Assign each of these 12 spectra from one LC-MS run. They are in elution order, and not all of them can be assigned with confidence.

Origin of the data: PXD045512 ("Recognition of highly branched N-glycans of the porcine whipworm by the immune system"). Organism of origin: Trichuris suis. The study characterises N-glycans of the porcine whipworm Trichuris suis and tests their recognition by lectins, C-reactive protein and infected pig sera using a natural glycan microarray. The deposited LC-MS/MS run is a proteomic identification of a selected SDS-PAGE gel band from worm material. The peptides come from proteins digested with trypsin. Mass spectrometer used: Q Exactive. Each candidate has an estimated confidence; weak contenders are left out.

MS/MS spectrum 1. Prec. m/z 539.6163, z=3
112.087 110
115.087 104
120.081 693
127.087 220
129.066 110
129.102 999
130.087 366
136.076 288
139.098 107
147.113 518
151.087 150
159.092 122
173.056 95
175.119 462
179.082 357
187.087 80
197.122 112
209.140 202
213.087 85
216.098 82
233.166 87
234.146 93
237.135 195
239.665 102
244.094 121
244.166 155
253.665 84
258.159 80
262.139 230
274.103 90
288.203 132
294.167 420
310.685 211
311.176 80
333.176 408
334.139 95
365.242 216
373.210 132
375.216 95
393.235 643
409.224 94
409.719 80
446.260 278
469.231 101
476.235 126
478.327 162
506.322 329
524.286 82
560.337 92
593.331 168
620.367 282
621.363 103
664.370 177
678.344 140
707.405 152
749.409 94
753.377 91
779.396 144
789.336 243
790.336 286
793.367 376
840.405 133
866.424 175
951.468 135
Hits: {"RHVLNESDAFIADK picked at isotope +2": "99%"}
Fragment ions: 129.102: y1-H2O, 120.081: immonium F, 393.235: b3, 147.113: y1, 294.167: b2, 333.176: y3, 130.087: y1-NH3, 506.322: b4, 620.367: b5, 446.260: y4, 262.139: y2, 365.242: a3, 310.685: b5²⁺, 209.140: HV-CO internal, 237.135: HV internal, 664.370: y6, 866.424: y8, 593.331: y5, 478.327: a4, 779.396: y7, 951.468: b8, 476.235: b8²⁺, 244.094: NE internal, 197.122: b3²⁺, 112.087: immonium R-NH3, 334.139: DAF internal, 749.409: b6, 274.103: SDA internal, 253.665: b4²⁺, 216.098: NE-CO internal, 409.719: b7-H2O²⁺

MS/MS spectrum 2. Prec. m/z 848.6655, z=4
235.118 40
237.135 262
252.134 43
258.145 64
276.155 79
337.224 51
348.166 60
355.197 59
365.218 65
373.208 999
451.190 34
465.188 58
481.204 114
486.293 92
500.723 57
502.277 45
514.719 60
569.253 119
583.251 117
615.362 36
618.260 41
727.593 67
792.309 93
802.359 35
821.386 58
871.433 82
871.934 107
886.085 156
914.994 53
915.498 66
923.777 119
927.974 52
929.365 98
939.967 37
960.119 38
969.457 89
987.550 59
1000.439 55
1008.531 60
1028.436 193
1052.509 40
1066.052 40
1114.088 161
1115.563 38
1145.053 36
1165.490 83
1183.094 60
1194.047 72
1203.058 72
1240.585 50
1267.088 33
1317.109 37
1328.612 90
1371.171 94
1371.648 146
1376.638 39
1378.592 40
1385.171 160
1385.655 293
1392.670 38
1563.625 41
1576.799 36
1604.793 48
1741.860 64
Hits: {"HVEDHC(pam)HVHPDADGYRPPVATPPGIHIPEK": "40%", "other": "60%"}
Fragment ions: 373.208: y3, 237.135: b2, 1028.436: b8, 1114.088: y21²⁺, 1385.171: b25²⁺, 886.085: b24³⁺, 923.777: b25³⁺, 583.251: b9²⁺, 481.204: b4, 929.365: b7, 792.309: b6, 486.293: y4, 1328.612: b24²⁺, 969.457: b26³⁺, 1165.490: b9, 276.155: y2, 1194.047: b21-H2O²⁺, 1203.058: b21²⁺, 915.498: y17²⁺ M+1, 365.218: PPVA internal, 258.145: y2-H2O, 348.166: b3-H2O, 514.719: b8²⁺, 987.550: y9, 355.197: y3-H2O, 465.188: b7²⁺, 1000.439: a8, 914.994: y17²⁺, 502.277: PPGIH internal, 252.134: PPG internal, 618.260: b5, 1563.625: b13, 235.118: HP internal, 1052.509: y28³⁺, 1376.638: b25-NH3²⁺, 615.362: PPGIHI internal, 802.359: b21³⁺

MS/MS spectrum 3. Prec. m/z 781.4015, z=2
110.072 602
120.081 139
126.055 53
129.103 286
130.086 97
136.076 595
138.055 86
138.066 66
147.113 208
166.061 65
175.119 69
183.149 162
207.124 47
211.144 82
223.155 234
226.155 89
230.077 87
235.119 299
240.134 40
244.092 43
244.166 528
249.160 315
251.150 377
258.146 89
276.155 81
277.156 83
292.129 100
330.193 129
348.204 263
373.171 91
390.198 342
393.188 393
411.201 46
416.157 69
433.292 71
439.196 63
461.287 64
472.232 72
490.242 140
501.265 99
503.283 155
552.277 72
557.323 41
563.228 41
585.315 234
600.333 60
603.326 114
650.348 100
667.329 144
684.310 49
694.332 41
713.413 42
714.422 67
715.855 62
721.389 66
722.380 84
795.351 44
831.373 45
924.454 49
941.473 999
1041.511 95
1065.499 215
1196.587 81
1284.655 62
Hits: {"YIDN(deam)GGNILVAADPK picked at isotope +1": "70%", "YIDNGGN(deam)ILVAADPK picked at isotope +1": "10%", "other": "20%"}
Fragment ions, taking the likeliest candidate: 136.076: immonium Y, 244.166: y2, 249.160: a2, 129.103: y1-H2O, 348.204: y7-H2O²⁺, 585.315: y12²⁺, 147.113: y1, 501.265: y5, 130.086: y1-NH3, 226.155: y2-H2O, 230.077: N(deam)GG internal, 277.156: b2, 714.422: y7 M+1, 1284.655: y13, 600.333: y6, 713.413: y7

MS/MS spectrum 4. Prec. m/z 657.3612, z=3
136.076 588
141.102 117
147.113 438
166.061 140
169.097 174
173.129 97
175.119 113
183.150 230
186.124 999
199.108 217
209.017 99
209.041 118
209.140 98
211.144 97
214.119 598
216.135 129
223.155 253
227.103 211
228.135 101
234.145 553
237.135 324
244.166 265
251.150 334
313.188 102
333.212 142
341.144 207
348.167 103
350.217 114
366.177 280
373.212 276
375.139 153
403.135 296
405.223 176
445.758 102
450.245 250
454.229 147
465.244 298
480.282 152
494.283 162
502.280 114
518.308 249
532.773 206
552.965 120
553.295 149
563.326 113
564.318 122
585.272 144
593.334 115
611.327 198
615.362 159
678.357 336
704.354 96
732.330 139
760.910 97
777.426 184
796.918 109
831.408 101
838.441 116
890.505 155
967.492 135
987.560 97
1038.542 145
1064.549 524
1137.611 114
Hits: {"NVVHLDVKPENIMFVSK picked at isotope +1": "99%"}
Fragment ions: 186.124: a2, 214.119: b2, 234.145: y2, 1064.549: y9, 147.113: y1, 678.357: b6, 465.244: VHLD internal, 366.177: HLD internal, 450.245: b4, 341.144: PEN internal, 532.773: y9²⁺, 611.327: y5, 777.426: b7, 480.282: y4, 553.295: y14³⁺ M+1, 454.229: PENI internal, 585.272: PENIM internal, 333.212: y3, 967.492: y8, 216.135: y2-H2O, 552.965: y14³⁺, 838.441: y7, 350.217: VHL internal, 563.326: b5, 313.188: b3

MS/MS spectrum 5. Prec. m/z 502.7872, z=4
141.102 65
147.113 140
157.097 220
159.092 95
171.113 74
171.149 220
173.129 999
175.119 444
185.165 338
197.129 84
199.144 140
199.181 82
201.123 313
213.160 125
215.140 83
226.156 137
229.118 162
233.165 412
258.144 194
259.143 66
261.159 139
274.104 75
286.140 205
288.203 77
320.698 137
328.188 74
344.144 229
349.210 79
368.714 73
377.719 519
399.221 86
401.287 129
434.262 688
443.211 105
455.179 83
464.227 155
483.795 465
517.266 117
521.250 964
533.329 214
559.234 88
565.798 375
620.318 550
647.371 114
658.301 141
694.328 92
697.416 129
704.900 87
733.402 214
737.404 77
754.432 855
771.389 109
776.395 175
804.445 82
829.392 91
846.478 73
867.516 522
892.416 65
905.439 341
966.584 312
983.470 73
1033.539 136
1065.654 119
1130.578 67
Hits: {"SIGVQ(deam)LDDLVVLGGHSIKR picked at isotope +1": "80%", "SIGVQLDDLVVLGGHSIKR picked at isotope +2": "5%"}
Fragment ions, taking the likeliest candidate: 173.129: a2, 754.432: y7, 434.262: y8²⁺, 867.516: y8, 377.719: y7²⁺, 483.795: y9²⁺, 175.119: y1, 185.165: LV-CO internal, 201.123: b2, 966.584: y9, 344.144: LDD internal, 157.097: GV internal, 171.149: VV-CO internal, 533.329: y10²⁺, 286.140: GVQ(deam) internal, 258.144: b3, 229.118: VQ(deam) internal, 199.144: VV internal, 320.698: y5²⁺, 697.416: y6, 213.160: LV internal, 1065.654: y10, 443.211: DDLV internal, 829.392: b8, 704.900: y13²⁺, 399.221: IGVQ(deam) internal, 349.210: y6²⁺, 737.404: y7-NH3, 328.188: DLV internal, 171.113: IG internal, 368.714: y7-H2O²⁺

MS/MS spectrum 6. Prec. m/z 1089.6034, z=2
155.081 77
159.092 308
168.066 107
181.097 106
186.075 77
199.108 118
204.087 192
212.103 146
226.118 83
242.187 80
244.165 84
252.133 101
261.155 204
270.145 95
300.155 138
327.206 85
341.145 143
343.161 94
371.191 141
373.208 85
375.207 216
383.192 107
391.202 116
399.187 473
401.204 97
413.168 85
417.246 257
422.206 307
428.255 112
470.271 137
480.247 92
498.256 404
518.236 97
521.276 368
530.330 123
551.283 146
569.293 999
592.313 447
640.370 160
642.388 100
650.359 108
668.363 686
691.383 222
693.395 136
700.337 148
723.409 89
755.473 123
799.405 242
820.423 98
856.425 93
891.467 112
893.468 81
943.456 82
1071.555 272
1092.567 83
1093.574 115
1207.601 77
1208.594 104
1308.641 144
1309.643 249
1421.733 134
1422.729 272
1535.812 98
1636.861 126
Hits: {"LKGELTILTDAQAEYLGVNK picked at isotope +2": "90%"}
Fragment ions: 1422.729: y13 M+1, 417.246: y4, 1309.643: y12 M+1, 261.155: y2, 1308.641: y12, 693.395: y6, 1421.733: y13, 530.330: y5, 755.473: b7, 1093.574: y10 M+1, 428.255: b4, 1208.594: y11 M+1, 642.388: b6, 1092.567: y10, 893.468: y8, 242.187: b2, 1207.601: y11

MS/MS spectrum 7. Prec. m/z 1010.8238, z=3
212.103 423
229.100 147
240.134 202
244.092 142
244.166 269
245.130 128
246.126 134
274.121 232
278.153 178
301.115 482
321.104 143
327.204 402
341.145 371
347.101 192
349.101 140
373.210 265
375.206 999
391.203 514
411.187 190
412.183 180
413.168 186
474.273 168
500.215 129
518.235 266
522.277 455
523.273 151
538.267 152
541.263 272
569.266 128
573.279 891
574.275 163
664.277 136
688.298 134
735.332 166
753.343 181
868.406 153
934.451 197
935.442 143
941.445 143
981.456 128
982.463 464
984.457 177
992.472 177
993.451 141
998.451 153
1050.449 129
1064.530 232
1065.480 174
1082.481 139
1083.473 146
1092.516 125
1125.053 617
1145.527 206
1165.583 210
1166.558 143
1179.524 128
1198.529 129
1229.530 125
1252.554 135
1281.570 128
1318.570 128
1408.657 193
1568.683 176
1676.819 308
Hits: {"NGEIIGYVASQQSIC(cam)GADTPVYHYVMR picked at isotope +2": "60%", "other": "40%"}
Fragment ions: 301.115: b3, 1064.530: y8, 1165.583: y9, 1408.657: y12, 1568.683: y13, 574.275: y9-H2O²⁺, 868.406: y6, 1083.473: y19-NH3²⁺

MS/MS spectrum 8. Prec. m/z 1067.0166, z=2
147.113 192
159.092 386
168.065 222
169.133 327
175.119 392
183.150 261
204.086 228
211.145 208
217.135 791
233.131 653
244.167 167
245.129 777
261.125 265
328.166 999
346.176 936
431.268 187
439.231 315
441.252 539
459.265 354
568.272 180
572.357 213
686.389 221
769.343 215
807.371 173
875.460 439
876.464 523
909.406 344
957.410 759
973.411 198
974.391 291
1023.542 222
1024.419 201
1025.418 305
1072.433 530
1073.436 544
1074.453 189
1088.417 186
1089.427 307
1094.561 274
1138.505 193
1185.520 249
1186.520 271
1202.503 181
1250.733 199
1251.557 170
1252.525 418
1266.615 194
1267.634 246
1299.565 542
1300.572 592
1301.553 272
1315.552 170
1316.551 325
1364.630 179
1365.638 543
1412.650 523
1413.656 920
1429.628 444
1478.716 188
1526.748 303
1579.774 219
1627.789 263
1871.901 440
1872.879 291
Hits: {"M(ox)LPFTILNIDGMSNEYTR picked at isotope +2": "95%"}
Fragment ions: 328.166: PFT-H2O internal, 346.176: PFT internal, 1413.656: y12 M+1, 957.410: y8, 233.131: a2, 1300.572: y11 M+1, 1073.436: y9 M+1, 1299.565: y11, 441.252: b4-CH4SO, 1072.433: y9, 1412.650: y12, 175.119: y1, 439.231: y3, 1186.520: y10 M+1, 261.125: b2, 1185.520: y10, 686.389: PFTILN internal, 769.343: y6, 568.272: y4

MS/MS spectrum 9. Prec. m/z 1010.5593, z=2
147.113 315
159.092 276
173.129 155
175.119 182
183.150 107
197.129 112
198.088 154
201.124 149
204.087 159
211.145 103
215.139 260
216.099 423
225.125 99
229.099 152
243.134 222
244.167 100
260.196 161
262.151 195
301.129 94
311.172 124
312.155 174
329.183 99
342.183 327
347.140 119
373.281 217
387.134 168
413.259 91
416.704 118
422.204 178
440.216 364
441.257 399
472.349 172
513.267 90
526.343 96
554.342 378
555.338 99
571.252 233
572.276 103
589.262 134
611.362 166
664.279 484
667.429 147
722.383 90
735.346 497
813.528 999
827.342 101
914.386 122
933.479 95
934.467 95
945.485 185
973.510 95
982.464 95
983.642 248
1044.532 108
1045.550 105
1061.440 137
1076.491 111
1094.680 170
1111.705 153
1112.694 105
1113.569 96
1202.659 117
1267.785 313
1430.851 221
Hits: {"ELSQMYGVQGIPMLVIIK picked at isotope +1": "99%"}
Fragment ions: 813.528: y7, 554.342: PMLVI internal, 440.216: b4-H2O, 342.183: IPM internal, 147.113: y1, 1267.785: y12, 215.139: a2, 983.642: y9, 571.252: b5-H2O, 243.134: b2, 1430.851: y13, 373.281: y3, 312.155: b3-H2O, 472.349: y4, 1094.680: y10-NH3, 260.196: y2, 1111.705: y10, 589.262: b5, 311.172: LSQ-H2O internal, 347.140: SQM internal, 1076.491: b10-NH3, 225.125: b2-H2O, 329.183: LSQ internal

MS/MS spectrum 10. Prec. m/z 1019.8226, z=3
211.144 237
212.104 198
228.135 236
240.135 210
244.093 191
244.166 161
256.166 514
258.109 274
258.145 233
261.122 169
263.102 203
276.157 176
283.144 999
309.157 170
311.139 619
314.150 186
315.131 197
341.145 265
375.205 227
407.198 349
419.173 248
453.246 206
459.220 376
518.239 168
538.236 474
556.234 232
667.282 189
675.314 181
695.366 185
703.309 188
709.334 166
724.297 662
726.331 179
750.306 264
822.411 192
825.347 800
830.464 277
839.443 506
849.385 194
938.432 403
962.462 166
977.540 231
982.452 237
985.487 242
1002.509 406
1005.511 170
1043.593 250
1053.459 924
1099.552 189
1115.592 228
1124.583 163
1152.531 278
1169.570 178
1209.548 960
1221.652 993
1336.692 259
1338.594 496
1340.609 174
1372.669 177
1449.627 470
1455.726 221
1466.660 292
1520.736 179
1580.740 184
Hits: {"AALM(ox)GPANIYIVDGSVQEGVDITGEMMEK picked at isotope +3": "75%", "AALM(ox)GPAN(deam)IYIVDGSVQEGVDITGEMMEK picked at isotope +2": "10%", "AALMGP(ox)ANIYIVDGSVQEGVDITGEMMEK picked at isotope +3": "5%"}
Fragment ions, taking the likeliest candidate: 1209.548: y11, 1053.459: y9, 825.347: y7, 724.297: y6, 256.166: b3, 1338.594: y12, 538.236: y4, 1449.627: y13-NH3, 938.432: y8, 407.198: y3, 1466.660: y13, 1152.531: y10, 258.145: y2-H2O, 315.131: QEG internal, 667.282: y5, 276.157: y2

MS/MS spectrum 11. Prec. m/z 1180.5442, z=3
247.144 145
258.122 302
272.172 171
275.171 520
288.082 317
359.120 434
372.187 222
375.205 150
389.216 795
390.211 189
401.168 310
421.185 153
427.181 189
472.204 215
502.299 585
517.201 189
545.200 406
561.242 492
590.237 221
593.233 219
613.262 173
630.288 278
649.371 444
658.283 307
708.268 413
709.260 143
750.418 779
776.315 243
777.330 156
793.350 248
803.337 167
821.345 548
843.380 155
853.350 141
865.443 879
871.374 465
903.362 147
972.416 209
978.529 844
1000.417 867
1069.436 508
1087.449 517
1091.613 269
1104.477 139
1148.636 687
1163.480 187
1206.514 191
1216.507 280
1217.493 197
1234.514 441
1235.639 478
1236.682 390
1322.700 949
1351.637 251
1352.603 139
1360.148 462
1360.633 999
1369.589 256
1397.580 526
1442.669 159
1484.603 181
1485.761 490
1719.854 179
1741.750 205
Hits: {"VFVTEIDPINALQAC(cam)M(ox)EGYEVNTMEYC(cam)APR picked at isotope +3": "25%", "other": "75%"}
Fragment ions: 1369.589: y11, 272.172: y2, 777.330: y6-H2O, 247.144: b2

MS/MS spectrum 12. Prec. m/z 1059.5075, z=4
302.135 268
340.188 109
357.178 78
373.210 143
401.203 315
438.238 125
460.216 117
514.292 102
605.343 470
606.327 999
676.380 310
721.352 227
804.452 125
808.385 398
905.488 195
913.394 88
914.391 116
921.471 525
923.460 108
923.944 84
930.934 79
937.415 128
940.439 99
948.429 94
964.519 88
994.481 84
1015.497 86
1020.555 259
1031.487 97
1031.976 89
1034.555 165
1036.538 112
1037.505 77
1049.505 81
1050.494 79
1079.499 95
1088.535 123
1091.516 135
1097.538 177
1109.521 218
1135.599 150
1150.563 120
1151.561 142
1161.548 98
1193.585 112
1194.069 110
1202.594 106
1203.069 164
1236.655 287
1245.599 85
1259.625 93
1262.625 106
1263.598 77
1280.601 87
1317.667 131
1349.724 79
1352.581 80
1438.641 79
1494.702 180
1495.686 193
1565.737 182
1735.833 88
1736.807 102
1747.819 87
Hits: {"LC(cam)GSGFQSVINVAQDFLTGDC(cam)DIGIAGGTENMTQAPYAVR picked at isotope +2": "55%", "LC(cam)GSGFQSVINVAQDFLTGDC(cam)DIGIAGGTEN(deam)MTQAPYAVR picked at isotope +1": "20%", "LC(cam)GSGFQ(deam)SVINVAQDFLTGDC(cam)DIGIAGGTENMTQAPYAVR picked at isotope +1": "10%", "other": "15%"}
Fragment ions, taking the likeliest candidate: 605.343: y5, 676.380: y6, 905.488: y8, 1565.737: y15, 1494.702: y14, 1151.561: y10 M+1, 804.452: y7, 1150.563: y10, 1036.538: y9, 1262.625: b12, 1031.487: b10-H2O, 1735.833: y17, 1245.599: b12-NH3, 1049.505: b10